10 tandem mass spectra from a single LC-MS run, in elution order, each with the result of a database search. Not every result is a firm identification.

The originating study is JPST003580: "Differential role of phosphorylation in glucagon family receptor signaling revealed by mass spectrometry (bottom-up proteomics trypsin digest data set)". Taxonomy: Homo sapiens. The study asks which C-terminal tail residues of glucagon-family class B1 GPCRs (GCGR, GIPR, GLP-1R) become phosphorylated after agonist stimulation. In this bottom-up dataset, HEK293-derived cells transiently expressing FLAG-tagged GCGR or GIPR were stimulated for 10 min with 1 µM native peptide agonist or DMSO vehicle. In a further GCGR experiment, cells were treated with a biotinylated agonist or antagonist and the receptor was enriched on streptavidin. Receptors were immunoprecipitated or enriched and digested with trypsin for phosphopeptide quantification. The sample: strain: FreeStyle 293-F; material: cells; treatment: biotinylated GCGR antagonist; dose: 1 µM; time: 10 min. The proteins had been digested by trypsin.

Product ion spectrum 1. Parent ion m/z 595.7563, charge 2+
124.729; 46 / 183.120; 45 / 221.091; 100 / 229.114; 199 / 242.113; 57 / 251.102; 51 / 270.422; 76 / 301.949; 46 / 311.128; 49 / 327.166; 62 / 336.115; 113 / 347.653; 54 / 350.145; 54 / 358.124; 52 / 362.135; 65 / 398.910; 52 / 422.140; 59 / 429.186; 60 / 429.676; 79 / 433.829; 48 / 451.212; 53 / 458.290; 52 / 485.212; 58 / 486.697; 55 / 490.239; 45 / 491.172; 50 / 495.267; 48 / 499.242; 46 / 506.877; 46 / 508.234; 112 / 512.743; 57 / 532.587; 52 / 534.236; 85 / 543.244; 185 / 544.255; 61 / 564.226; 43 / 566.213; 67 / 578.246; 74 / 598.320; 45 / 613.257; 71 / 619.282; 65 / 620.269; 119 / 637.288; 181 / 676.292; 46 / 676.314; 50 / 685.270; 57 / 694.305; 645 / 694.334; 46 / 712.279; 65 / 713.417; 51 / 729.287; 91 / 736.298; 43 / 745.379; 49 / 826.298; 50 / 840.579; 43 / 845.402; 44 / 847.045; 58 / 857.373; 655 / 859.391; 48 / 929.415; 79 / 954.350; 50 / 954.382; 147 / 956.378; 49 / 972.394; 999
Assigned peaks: none made
Ranked matches: unknown

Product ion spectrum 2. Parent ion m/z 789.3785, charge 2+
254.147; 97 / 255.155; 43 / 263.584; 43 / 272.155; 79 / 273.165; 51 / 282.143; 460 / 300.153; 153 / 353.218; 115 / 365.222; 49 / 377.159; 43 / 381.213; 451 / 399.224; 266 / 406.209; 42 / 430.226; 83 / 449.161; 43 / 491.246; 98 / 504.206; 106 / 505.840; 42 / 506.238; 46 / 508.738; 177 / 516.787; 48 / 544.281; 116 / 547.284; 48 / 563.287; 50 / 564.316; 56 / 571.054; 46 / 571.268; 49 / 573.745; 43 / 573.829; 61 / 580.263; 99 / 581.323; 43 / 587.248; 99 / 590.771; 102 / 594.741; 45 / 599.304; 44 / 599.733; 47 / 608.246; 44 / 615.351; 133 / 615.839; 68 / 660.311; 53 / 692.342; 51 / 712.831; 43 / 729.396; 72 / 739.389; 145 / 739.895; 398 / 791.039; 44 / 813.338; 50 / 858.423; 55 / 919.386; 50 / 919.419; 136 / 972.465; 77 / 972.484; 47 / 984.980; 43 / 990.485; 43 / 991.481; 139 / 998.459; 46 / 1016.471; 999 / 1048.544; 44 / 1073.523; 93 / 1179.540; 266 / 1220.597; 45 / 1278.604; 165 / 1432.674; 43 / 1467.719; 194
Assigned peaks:
ion	m/z
y4	430.226
y8	919.419
y9 +P	1016.471
y9(2+)	508.738
y10 +Y	1179.540
y11 +V	1278.604
b2 +(cam)-EL	300.153
b3 +V	399.224
y9-H2O	998.459
b2-H2O	282.143
b3-H2O	381.213
internal PPDYN	587.248
Ranked matches:
1. (cam)-ELVYPPDYNPEGK (weak)
2. E(cam)LVYPPDYNPEGK (very weak)
The site of the modification is ambiguous.

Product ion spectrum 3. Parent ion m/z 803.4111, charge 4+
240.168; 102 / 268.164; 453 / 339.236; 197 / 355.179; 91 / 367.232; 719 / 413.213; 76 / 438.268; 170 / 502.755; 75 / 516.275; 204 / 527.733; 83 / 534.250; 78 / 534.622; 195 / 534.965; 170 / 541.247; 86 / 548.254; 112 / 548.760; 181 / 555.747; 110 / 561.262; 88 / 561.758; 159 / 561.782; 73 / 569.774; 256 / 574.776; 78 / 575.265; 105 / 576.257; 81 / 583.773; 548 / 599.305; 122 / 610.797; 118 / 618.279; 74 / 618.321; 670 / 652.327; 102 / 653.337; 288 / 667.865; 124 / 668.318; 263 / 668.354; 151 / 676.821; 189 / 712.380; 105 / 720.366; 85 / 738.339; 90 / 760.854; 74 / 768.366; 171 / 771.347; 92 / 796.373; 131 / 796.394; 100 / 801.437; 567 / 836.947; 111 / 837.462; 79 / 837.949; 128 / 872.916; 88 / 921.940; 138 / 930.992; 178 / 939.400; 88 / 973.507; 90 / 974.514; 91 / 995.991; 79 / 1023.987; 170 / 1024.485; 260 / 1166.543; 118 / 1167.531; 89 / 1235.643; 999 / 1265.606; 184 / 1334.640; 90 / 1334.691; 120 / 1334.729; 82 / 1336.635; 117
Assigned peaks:
ion	m/z
y5	516.275
y6 +H	653.337
y7 +D	768.366
y12	1235.643
y12(2+)	618.321
y13 +V	1334.691
y13(2+)	667.865
y16(2+) +PAV	801.437
y16(3+)	534.622
y17(2+) +A	836.947
y19(2+) +SW	973.507
b4	413.213
b10(2+)	548.254
b11 +A	1166.543
b11(2+)	583.773
b12 +V	1265.606
b13(2+) +S	676.821
b11-H2O(2+)	574.776
b11-NH3(2+)	575.265
b13-H2O	1334.640
b13-NH3(2+)	668.318
b14-H2O(2+)	760.854
b15-H2O(2+)	796.373
internal PAV	268.164
internal WAP	355.179
internal PAVV	367.232
Ranked matches:
1. INNAHTIGC(cam)NAVSWAPAVVPGSLIDHPSGQK (strong)
Molecular formula: C140H220N42O43S
Theoretical neutral mass: 3209.6040 Da
Precursor error: +3.5 ppm
Protein match: Protein SEC13 homolog (SEC13, P55735)
Protein's organism: Homo sapiens

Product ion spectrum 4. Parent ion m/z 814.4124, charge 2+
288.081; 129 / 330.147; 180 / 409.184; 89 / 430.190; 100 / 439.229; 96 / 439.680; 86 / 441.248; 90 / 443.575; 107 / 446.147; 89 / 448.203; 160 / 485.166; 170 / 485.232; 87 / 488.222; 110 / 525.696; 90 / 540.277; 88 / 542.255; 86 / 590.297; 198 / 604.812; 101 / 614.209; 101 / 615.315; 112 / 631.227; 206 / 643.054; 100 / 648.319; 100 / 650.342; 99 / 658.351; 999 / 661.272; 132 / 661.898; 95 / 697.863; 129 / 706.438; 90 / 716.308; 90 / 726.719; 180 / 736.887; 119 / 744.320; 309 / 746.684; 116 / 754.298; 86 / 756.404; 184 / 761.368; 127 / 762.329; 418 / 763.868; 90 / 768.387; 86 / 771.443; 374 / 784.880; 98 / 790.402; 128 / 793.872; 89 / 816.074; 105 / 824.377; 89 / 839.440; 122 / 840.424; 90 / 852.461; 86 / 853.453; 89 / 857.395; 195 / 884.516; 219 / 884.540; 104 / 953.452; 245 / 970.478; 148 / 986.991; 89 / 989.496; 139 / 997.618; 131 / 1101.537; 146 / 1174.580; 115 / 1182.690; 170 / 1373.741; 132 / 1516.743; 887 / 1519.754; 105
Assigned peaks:
ion	m/z
y6	658.351
y7 +L	771.443
y8 +L	884.516
y9 +L	997.618
y11 +GQ	1182.690
b2 +(cam)-DD	288.081
b4 +GT	446.147
b6 +GQ	631.227
b7 +L	744.320
b8 +L	857.395
b9 +L	970.478
b5-H2O	485.166
b6-NH3	614.209
b9-NH3	953.452
Ranked matches:
1. (cam)-DDGTGQLLLPLSDAR (very weak)

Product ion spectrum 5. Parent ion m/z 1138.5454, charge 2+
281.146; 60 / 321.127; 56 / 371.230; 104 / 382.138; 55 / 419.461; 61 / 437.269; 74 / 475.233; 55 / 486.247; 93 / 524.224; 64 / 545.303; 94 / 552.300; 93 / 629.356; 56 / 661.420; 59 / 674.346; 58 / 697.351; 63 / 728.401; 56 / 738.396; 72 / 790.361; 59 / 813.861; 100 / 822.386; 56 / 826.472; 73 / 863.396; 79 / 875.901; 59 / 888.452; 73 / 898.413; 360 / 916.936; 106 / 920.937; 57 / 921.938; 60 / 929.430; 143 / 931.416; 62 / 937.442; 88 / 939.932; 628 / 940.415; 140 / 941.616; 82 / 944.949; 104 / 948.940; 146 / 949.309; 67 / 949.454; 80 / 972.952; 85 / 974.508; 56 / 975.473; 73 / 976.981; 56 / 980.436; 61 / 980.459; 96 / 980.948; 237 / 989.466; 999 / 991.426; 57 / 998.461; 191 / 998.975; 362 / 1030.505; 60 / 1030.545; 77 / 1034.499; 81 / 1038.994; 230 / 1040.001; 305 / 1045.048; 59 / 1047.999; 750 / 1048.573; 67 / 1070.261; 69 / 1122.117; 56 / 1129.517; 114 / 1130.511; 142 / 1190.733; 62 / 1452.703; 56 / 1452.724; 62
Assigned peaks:
ion	m/z
y2 +VY	281.146
y5 +ATV	552.300
y7 +SV	738.396
y17(2+)	916.936
y19(2+) +NL	1030.505
b9	929.430
b17(2+)	898.413
b18(2+) +T	948.940
b19(2+) +V	998.461
b20(2+) +V	1047.999
b18-H2O(2+)	939.932
b18-NH3(2+)	940.415
b19-H2O(2+)	989.466
b20-H2O(2+)	1038.994
prec-H2O(2+)	1129.517
internal VATV	371.230
Ranked matches:
1. SENLGQGDKPDYFSSVATVVY (weak)

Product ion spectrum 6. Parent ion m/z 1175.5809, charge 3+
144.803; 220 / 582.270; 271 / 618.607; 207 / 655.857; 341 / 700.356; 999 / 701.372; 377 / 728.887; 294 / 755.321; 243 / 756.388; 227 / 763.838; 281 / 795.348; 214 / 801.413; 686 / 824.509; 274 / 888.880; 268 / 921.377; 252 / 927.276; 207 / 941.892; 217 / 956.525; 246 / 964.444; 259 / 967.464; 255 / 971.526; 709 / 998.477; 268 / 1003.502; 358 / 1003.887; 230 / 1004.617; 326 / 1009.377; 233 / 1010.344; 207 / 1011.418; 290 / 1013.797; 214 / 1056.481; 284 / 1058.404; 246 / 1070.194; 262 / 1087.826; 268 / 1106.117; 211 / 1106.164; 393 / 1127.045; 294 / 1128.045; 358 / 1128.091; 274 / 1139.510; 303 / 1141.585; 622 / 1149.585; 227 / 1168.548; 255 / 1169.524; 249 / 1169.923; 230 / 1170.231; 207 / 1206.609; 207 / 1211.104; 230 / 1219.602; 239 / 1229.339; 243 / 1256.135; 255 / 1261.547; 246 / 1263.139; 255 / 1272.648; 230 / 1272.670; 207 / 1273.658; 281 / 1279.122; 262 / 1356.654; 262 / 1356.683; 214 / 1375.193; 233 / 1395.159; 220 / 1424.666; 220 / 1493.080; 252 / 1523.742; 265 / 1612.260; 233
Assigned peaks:
ion	m/z
y6	700.356
y7 +T	801.413
y9 +GL	971.526
y22(2+)	1127.045
y24(2+) +PA	1211.104
b6	582.270
b11	1003.502
b14 +TPA	1272.648
b17 +PPG	1523.742
prec-NH3(3+)	1169.923
b14 isotope	1273.658
Ranked matches:
1. (cam)-GAMPPAPVPAGTPAPPGPATMM(ox)PDGTLGLTPPTTER (very weak)
2. (cam)-GAMPPAPVPAGTPAPPGPATM(ox)MPDGTLGLTPPTTER (very weak)
The site of the modification is ambiguous.

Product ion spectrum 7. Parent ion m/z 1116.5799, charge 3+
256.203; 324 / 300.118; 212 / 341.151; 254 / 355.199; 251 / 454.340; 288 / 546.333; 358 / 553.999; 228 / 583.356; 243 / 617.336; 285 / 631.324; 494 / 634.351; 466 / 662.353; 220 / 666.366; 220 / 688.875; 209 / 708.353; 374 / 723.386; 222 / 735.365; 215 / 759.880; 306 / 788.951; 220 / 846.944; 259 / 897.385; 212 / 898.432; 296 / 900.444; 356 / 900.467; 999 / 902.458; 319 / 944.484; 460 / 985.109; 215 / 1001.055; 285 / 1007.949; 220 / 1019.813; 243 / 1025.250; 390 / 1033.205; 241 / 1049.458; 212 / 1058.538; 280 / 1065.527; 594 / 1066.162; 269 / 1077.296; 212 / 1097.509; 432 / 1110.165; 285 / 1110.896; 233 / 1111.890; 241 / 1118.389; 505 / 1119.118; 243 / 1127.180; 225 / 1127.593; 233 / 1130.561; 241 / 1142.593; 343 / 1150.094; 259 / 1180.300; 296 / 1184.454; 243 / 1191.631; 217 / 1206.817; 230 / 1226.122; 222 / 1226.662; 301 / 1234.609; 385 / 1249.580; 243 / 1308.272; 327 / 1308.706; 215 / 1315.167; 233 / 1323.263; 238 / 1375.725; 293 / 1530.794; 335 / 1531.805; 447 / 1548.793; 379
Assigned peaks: none made
Ranked matches: unidentified

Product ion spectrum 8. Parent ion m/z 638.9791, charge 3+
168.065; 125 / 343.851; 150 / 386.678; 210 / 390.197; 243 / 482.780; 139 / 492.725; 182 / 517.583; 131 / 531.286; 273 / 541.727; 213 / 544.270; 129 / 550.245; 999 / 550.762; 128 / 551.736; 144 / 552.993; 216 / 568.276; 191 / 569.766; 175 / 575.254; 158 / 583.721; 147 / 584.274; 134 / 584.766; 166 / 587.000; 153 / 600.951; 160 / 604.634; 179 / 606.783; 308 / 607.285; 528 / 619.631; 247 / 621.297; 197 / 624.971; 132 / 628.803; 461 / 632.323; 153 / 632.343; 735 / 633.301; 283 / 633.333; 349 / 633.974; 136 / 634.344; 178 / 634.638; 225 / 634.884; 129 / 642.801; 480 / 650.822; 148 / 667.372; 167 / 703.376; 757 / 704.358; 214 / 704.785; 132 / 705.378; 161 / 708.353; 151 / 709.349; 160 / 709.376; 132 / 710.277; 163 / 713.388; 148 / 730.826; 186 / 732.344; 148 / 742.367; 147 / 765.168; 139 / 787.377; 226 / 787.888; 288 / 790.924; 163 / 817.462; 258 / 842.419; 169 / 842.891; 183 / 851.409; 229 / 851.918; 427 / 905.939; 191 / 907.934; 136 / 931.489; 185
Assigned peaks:
ion	m/z
y4	531.286
y5 +T	632.343
y6 +A	703.376
y9(2+) +FD(na)I	550.762
y11(2+) +SI	650.822
y12(2+) +C(cam)	730.826
y13(2+) +I	787.377
y14(2+) +Q	851.409
y14-H2O(2+)	842.419
y14-NH3(2+)	842.891
prec-NH3(3+)	633.301
Ranked matches:
1. NVQIC(cam)SIFDIATELNR plus a sodium ion in place of a proton (+21.982 Da), site not determined (very weak)

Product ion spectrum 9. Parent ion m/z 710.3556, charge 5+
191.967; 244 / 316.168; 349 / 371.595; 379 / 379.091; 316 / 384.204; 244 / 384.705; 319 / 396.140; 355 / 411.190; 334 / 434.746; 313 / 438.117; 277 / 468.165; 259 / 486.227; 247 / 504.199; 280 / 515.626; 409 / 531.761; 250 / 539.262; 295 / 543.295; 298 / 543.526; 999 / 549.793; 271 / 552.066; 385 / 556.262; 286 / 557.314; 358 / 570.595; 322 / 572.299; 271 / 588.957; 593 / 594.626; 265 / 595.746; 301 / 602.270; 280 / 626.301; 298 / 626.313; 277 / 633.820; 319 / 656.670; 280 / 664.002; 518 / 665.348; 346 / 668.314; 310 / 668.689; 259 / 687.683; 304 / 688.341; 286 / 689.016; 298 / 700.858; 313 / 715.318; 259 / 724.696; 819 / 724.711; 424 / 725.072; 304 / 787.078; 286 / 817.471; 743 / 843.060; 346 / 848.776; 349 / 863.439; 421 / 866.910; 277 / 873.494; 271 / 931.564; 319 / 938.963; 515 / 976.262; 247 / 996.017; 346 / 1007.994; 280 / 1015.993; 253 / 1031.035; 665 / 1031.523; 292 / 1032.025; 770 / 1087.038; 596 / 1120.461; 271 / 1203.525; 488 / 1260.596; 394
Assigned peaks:
ion	m/z
y15(2+)	938.963
y15(3+)	626.313
y16(3+) +L	664.002
y17(2+) +A	1031.035
y17(3+)	687.683
y20(3+) +AVQ	787.078
b3 +MAL	316.168
b5 +IQ	557.314
b6 +M	688.341
b12	1260.596
y10-H2O(2+)	633.820
Ranked matches:
1. MALIQMGSVEEAVQALIDLHNHDLGENH(cam)HLR (very weak)
2. MALIQMGSVEEAVQALIDLHNHDLGENHH(cam)LR (very weak)
3. MALIQMGSVEEAVQALIDLHNH(cam)DLGENHHLR (very weak)
4. MALIQMGSVEEAVQALIDLH(cam)NHDLGENHHLR (very weak)
The site of the modification is ambiguous.

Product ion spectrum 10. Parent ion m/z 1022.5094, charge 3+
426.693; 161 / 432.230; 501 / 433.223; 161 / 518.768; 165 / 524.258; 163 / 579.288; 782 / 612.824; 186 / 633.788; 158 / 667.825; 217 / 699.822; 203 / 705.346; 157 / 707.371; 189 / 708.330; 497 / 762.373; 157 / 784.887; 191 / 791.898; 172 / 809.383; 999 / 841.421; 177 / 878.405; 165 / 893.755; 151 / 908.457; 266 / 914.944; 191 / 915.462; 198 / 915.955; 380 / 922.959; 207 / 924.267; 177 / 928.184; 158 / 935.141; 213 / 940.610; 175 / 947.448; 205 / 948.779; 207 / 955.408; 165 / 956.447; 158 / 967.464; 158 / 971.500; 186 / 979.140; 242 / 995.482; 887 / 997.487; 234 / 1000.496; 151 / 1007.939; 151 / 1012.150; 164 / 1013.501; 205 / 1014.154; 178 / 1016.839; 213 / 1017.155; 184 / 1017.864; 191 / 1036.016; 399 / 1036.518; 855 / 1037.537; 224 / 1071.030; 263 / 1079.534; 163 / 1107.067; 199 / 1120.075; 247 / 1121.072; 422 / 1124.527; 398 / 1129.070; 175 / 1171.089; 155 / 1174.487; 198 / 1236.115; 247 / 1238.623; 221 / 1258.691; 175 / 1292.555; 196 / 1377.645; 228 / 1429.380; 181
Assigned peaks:
ion	m/z
y4	579.288
y5 +E	708.330
y6 +T	809.383
y7 +V	908.457
y8 +S	995.482
y9 +E	1124.527
b7(2+)	426.693
b12(2+)	667.825
b14(2+) +YA	784.887
b15(2+) +L	841.421
b16(2+) +F	914.944
b17(2+) +L	971.500
b18(2+) +E	1036.016
b19(2+) +S	1079.534
b20(2+) +V	1129.070
b8-H2O	947.448
b19-NH3(2+)	1071.030
b20-H2O(2+)	1120.075
b21-NH3(2+)	1171.089
prec-NH3(3+)	1016.839
b18(2+) isotope	1036.518
Ranked matches:
1. TC(cam)HLPQDLAVAQYALFLESVTEFEQR (strong)
Molecular formula: C137H209N35O43S
Theoretical neutral mass: 3064.4964 Da
Precursor error: +3.2 ppm
Protein match: Nuclear pore complex protein Nup107 (NUP107, P57740)
Protein's organism: Homo sapiens